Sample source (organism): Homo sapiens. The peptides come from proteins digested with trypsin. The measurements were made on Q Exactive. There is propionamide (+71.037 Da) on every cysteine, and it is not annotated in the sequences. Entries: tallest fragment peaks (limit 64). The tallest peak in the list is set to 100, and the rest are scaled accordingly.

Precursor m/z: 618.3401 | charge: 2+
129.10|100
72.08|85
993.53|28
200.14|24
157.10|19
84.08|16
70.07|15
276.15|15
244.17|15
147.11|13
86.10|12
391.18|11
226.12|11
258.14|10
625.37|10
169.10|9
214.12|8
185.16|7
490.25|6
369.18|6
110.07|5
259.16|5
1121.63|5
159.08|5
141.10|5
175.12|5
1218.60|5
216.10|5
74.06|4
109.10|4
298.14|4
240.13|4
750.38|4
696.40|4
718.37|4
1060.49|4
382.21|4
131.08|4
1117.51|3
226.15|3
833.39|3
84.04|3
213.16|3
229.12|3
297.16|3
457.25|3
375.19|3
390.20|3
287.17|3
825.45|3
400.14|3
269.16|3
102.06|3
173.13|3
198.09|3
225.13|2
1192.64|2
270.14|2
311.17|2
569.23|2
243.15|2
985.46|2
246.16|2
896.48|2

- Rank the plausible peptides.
  (carb)-AKPAEAPAAAAPK
Posterior probability: 85%

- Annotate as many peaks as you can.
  [(147.11, "y1"), (244.17, "y2"), (625.37, "y7"), (696.40, "y8"), (825.45, "y9"), (896.48, "y10"), (993.53, "y11"), (1121.63, "y12"), (243.15, "b2"), (129.10, "y1-H2O"), (226.15, "y2-H2O"), (225.13, "b2-H2O"), (226.12, "b2-NH3"), (297.16, "b6-H2O^2"), (214.12, "int AAA"), (240.13, "int APA"), (298.14, "int PAE"), (311.17, "int APAA"), (369.18, "int PAEA"), (382.21, "int PAAAA"), (70.07, "imm(P)"), (84.04, "imm(E-H2O)"), (84.08, "imm(K-NH3)"), (102.06, "imm(E)")]

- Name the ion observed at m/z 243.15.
  Peak m/z 243.15 -> b2: the first 2 residues (AK), charge 1+.

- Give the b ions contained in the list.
  b2.

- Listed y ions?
  y1, y2, y7, y8, y9, y10, y11 and y12.